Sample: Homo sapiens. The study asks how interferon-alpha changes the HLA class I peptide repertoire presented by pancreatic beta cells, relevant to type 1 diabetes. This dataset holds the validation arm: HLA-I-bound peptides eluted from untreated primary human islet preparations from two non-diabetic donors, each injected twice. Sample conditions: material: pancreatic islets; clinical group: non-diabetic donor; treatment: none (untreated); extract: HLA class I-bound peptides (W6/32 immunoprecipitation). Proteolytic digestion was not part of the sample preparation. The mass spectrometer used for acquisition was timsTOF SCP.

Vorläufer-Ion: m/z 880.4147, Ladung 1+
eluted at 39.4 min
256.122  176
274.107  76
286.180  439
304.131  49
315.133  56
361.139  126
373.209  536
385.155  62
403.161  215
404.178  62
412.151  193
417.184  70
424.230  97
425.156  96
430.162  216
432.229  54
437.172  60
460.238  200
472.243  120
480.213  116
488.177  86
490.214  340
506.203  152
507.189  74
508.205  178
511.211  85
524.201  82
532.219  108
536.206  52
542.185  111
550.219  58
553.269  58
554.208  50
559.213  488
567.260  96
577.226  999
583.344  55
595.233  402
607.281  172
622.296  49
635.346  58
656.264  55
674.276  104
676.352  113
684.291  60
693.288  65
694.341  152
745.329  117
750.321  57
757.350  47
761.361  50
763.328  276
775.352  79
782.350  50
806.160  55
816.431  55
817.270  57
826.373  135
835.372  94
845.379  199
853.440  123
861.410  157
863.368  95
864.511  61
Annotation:
286.180  y3
373.209  y4
460.238  y5
694.341  y7
274.107  b3
508.205  b5
595.233  b6
763.328  b8
403.161  b4-H2O
577.226  b6-H2O
674.276  b7-H2O
745.329  b8-H2O
480.213  a5
863.368  p-NH3
Assignment: DASFSSPAV
ID confidence: 0.99
Other possibilities: none found
Modified residues: none | Elemental formula: C38H57N9O15 | Monoisotopic mass: 879.3974 Da | Share of listed intensity explained: 43% | Bonds covered: 6 of 8 | Organism: Homo sapiens | Neutral mass: 879.407 Da | Residues the ladder does not order: D1-A2, P7-A8